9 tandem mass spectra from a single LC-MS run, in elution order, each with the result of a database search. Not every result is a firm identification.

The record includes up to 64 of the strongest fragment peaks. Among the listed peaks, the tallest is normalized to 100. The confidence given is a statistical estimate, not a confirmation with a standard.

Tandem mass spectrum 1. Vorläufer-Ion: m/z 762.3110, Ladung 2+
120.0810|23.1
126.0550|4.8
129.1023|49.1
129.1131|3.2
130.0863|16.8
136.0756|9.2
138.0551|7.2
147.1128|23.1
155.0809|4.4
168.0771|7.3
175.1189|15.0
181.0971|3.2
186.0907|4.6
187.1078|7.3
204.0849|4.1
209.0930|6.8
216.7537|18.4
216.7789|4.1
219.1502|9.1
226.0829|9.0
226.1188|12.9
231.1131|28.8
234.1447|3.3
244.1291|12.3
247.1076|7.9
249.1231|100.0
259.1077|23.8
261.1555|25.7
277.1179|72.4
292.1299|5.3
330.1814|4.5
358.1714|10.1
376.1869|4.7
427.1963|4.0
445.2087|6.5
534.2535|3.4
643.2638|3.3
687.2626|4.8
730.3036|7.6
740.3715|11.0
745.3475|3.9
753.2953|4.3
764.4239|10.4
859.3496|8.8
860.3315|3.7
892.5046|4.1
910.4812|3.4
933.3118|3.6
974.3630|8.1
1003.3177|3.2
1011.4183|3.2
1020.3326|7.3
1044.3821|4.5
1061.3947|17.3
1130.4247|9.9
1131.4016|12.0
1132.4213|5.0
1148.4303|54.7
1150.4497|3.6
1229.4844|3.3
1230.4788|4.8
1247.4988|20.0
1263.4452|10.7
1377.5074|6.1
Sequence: unassigned

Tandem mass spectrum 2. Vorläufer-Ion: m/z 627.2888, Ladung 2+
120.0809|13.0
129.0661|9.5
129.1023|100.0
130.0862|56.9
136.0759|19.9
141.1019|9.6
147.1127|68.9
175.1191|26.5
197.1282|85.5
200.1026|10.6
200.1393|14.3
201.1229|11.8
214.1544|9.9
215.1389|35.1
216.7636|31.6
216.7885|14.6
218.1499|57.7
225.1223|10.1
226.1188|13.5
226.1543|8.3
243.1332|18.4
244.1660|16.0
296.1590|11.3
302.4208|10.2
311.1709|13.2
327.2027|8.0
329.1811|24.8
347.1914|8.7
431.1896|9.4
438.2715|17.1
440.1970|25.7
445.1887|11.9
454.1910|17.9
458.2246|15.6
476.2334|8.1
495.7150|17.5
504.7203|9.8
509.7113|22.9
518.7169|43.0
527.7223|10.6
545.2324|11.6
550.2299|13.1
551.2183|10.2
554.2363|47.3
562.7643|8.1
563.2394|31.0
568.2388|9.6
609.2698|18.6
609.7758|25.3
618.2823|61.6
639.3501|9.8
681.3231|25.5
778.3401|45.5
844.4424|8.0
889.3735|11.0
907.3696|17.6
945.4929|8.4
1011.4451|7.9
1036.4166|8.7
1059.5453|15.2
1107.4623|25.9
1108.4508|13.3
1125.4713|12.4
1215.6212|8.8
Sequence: not identified

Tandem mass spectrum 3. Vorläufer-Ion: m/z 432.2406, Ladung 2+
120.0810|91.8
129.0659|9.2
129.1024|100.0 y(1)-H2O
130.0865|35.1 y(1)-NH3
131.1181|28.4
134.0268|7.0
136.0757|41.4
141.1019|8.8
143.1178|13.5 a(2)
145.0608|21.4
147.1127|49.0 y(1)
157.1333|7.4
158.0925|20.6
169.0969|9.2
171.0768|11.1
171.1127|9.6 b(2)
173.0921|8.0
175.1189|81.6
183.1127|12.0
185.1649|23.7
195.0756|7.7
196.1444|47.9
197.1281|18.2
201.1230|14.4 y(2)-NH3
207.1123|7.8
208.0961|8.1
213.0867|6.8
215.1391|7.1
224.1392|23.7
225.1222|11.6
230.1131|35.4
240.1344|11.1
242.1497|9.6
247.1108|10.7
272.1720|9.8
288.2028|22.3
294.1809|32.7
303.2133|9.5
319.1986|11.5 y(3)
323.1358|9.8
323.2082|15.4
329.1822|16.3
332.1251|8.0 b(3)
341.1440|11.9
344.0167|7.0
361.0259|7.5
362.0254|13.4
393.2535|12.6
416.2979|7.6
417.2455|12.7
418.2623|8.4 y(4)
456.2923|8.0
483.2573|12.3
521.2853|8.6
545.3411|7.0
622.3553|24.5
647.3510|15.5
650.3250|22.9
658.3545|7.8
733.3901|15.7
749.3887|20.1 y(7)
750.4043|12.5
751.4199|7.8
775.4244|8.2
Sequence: IGC[+58.0055]IVTAK at M+1 - 85%
Protein: Aminoacyl tRNA synthase complex-interacting multifunctional protein 1 (Aimp1, P31230)
Position in protein: 157-164
Organism: Mus musculus

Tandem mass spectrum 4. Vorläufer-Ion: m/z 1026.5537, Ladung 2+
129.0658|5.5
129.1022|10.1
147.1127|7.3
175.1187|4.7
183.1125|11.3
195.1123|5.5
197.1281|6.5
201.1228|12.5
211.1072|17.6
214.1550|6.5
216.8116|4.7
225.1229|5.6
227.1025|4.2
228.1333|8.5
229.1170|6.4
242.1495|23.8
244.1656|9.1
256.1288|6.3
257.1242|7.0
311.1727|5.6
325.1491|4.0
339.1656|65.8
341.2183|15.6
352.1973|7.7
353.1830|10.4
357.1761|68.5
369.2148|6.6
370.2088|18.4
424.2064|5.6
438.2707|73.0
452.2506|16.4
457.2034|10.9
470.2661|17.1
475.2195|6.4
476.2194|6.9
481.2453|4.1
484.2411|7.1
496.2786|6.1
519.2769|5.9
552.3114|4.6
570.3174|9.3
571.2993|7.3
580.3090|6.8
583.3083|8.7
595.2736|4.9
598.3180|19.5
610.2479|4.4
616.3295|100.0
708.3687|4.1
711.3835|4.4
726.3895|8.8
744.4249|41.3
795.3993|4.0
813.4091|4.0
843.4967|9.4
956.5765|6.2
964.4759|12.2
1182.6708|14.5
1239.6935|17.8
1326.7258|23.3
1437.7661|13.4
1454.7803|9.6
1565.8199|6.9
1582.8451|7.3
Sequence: unidentified

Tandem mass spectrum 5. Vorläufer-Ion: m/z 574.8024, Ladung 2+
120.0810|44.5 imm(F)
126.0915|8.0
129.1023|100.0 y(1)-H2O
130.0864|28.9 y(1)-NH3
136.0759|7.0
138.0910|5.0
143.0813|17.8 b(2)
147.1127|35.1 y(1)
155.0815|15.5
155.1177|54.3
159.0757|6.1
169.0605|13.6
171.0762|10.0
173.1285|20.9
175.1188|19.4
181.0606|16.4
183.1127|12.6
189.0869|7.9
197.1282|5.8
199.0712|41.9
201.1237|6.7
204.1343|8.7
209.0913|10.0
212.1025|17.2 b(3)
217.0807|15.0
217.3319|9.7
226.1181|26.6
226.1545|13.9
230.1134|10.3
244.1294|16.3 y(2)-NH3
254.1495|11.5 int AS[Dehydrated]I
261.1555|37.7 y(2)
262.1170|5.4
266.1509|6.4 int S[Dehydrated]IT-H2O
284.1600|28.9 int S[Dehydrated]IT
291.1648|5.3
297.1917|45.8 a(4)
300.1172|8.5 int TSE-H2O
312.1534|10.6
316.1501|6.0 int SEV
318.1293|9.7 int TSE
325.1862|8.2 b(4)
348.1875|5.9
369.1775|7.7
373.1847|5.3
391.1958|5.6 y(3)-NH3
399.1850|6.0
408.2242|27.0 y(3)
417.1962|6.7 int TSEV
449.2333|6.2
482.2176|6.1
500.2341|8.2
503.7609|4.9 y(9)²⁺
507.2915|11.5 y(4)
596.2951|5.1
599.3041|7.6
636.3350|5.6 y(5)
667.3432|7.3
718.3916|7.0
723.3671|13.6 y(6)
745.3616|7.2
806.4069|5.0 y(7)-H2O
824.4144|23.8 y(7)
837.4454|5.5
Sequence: AAS[Dehydrated]ITSEVFNK - 50%; alternatively AASIT[Dehydrated]SEVFNK - 20%

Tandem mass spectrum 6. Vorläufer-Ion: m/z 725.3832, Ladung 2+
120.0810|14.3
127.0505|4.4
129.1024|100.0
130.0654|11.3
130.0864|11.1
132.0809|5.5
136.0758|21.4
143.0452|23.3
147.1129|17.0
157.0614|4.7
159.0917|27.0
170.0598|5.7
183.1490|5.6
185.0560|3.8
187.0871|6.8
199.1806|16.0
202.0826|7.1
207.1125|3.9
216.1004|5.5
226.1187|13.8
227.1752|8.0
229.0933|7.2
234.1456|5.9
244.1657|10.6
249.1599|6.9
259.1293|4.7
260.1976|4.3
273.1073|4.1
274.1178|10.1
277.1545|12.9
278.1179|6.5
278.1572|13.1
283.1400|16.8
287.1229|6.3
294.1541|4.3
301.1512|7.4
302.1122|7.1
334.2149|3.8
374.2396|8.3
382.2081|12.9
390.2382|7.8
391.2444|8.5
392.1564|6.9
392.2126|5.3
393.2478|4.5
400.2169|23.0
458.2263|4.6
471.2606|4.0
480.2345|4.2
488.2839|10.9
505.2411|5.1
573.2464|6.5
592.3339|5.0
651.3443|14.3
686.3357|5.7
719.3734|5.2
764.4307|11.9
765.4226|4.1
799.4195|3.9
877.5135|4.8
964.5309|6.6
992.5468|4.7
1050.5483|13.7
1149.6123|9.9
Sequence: unidentified

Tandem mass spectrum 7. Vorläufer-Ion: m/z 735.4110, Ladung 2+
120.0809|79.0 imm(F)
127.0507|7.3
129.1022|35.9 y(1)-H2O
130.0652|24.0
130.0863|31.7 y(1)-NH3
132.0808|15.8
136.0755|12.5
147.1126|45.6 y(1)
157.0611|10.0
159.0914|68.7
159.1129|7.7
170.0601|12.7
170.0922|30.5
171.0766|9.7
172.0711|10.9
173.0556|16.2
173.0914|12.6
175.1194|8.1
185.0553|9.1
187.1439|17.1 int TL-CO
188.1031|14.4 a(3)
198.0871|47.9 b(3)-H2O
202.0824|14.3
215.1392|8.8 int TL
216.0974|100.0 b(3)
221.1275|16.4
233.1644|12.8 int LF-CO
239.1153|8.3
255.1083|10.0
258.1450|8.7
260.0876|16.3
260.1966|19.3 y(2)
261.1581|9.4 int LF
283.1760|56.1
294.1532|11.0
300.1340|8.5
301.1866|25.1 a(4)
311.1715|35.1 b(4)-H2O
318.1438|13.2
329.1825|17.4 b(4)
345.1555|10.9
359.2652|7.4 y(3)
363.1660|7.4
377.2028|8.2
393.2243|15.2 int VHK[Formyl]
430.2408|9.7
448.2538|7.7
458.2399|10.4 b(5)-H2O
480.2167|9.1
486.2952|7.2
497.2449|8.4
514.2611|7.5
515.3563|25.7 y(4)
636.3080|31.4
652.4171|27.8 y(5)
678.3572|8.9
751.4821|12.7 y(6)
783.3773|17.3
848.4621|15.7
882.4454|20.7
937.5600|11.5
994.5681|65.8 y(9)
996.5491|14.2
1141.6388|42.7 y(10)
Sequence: GGTLFGGEVHK[Formyl]VIK - 90%
Elemental formula: C67H108N18O19
Protein: Lamina-associated polypeptide 2, isoforms alpha/zeta (Tmpo, Q61033)
Position in protein: 674-687
Organism: Mus musculus

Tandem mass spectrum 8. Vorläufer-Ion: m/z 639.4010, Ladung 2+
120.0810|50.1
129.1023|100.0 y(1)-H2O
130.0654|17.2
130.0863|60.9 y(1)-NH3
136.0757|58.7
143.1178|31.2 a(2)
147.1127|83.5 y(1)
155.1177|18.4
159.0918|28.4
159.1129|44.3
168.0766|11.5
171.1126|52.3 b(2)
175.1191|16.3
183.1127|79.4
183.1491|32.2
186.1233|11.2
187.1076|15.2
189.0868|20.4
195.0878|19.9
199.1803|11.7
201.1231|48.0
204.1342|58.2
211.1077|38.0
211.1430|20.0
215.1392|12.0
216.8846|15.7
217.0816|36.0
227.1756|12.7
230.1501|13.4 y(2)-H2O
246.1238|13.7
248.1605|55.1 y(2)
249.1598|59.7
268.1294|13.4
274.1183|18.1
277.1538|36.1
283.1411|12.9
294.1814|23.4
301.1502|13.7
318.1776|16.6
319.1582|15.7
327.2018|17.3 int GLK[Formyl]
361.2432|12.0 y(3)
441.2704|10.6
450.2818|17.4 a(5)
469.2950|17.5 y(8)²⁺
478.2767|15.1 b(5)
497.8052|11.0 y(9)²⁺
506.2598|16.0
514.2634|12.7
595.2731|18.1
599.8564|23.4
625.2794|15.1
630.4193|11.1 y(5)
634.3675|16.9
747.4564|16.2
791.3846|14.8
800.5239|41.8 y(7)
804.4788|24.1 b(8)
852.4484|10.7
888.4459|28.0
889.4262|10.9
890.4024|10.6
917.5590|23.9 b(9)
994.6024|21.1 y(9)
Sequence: VALGHGLK[Formyl]LLTK - 90%
Elemental formula: C59H104N16O15
Protein: FACT complex subunit SSRP1 (Ssrp1, Q08943)
Position in protein: 56-67
Organism: Mus musculus

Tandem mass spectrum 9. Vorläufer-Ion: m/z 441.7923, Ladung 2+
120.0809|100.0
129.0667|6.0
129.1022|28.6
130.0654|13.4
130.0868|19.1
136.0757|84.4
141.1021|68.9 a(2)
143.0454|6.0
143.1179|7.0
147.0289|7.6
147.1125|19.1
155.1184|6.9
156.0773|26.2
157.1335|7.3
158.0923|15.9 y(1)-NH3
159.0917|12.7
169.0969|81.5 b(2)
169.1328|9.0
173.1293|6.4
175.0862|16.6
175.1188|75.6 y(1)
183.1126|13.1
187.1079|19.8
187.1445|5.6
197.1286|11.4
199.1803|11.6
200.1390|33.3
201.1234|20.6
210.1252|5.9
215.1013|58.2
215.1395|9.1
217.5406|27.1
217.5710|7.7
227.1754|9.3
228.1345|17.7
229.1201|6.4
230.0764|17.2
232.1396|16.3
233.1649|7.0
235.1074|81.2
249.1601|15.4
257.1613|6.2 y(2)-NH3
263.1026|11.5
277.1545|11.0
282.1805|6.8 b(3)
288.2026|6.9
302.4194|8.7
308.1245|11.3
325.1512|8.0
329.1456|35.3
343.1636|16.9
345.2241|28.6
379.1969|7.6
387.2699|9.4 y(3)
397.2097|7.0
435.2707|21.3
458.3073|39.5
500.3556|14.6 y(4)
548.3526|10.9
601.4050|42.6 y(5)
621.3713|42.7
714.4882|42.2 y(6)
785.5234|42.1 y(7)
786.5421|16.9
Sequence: PAITLLVR - 99%
Elemental formula: C41H75N11O10

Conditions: Taxonomy: Mus musculus. The study asks how the histone H2A/H2B chaperone FACT silences endogenous retroviruses in mouse embryonic stem cells. To find Ssrp1 interaction partners, HA-tagged Ssrp1 was immunoprecipitated from mouse embryonic stem cells and compared with cells expressing the HA tag alone. Sample conditions: strain: E14 embryonic stem cells; material: cells; treatment: bait: 3HA-Ssrp1; extract: anti-HA immunoprecipitation. The protease here was trypsin. Mass spectrometer: Q Exactive. Fragmentation method: HCD.